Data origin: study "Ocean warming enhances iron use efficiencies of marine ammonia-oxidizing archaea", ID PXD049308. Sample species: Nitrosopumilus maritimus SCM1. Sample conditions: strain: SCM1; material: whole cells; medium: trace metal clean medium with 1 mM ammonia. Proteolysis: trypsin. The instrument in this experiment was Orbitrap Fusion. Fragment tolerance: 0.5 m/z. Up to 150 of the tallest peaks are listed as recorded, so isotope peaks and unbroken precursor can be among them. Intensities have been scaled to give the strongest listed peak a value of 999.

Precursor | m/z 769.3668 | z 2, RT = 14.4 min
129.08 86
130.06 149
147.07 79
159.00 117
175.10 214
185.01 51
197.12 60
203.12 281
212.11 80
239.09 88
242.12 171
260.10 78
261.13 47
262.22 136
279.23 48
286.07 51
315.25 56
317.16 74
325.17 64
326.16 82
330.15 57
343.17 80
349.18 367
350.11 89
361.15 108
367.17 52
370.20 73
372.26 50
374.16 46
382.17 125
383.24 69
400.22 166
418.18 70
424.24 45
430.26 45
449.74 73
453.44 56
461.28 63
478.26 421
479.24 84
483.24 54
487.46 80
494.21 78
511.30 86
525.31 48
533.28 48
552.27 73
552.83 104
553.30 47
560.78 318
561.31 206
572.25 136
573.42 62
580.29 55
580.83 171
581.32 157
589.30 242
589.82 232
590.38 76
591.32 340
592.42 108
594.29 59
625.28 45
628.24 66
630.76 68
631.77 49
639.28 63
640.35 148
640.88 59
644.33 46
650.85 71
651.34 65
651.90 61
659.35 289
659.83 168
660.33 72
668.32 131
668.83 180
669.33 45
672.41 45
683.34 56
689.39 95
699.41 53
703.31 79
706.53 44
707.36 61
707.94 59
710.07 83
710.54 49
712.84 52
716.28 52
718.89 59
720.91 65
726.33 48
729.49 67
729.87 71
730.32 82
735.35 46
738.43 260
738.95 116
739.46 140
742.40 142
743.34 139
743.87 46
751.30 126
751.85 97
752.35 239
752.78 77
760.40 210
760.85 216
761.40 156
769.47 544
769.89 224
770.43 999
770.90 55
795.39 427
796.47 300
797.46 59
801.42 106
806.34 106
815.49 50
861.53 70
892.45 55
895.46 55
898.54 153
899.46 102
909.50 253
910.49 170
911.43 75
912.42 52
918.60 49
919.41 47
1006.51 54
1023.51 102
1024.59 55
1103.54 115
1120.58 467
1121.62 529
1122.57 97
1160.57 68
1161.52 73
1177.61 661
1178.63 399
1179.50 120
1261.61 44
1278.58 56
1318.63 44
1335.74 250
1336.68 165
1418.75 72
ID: TTGTGPNNGFLESSR (0.99)
Monoisotopic mass: 1536.7168 Da | Precursor error: +1.4 ppm | Intensity explained: 40% | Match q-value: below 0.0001 | Protein match: Uncharacterized protein (Nmar_1462, A9A3U6) | Observed mass: 1536.719 Da | Stretches of unproven order: S14-R15
Fragment assignments: 175.10 = y1 or a2, 185.01 = b2-H2O, 203.12 = b2, 242.12 = b3-H2O, 260.10 = b3, 262.22 = y2, 343.17 = b4-H2O, 349.18 = y3, 350.11 = y3 iso1, 361.15 = b4, 400.22 = b5-H2O, 418.18 = b5, 461.28 = y4-NH3, 478.26 = y4, 479.24 = y4 iso1, 560.78 = y10²⁺, 589.30 = y11²⁺, 591.32 = y5, 592.42 = y5 iso1, 668.32 = y13²⁺, 718.89 = y14²⁺, 726.33 = b8-NH3, 738.43 = y6, 760.85 = p-H2O²⁺, 795.39 = y7, 892.45 = y8-NH3, 909.50 = y8, 910.49 = y8 iso1, 1006.51 = y9-NH3, 1023.51 = y9, 1024.59 = y9 iso1, 1103.54 = y10-NH3, 1120.58 = y10, 1160.57 = y11-NH3, 1177.61 = y11, 1178.63 = y11 iso1, 1261.61 = y12-NH3, 1278.58 = y12, 1318.63 = y13-NH3, 1335.74 = y13, 1336.68 = y13 iso1, 1418.75 = y14-H2O